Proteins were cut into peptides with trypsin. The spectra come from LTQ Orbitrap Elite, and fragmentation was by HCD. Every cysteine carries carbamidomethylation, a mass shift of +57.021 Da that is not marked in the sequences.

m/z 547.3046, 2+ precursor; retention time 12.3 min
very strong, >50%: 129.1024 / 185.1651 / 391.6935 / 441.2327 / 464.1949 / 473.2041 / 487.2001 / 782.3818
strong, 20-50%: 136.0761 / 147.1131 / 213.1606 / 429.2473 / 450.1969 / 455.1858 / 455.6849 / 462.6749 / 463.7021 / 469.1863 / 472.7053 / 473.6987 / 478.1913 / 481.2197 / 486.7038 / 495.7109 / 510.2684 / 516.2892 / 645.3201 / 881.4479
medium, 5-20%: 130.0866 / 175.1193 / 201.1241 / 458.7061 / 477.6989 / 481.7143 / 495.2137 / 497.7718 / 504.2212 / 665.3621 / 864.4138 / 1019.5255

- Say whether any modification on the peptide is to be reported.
  No reportable modification.

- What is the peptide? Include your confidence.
  VIVHESPGQK
Reliability: high, 99%

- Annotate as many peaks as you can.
  - 147.1131: y(1)
- 429.2473: y(4)
- 645.3201: y(6)
- 782.3818: y(7)
- 391.6935: y(7)(2+)
- 881.4479: y(8)
- 441.2327: y(8)(2+)
- 497.7718: y(9)(2+)
- 213.1606: b(2)
- 665.3621: b(6)
- 129.1024: y(1)-H2O
- 130.0866: y(1)-NH3
- 864.4138: y(8)-NH3
- 185.1651: a(2)

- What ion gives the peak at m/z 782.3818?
  At m/z 782.3818 the ion is y(7), which denotes the last 7 residues (HESPGQK), charge 1+.

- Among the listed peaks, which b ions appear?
  b2 and b6.

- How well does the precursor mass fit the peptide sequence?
  Error in ppm: +1.7 (calculated m/z 547.3037).

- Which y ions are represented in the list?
  y1, y4, y6, y7, y8 and y9.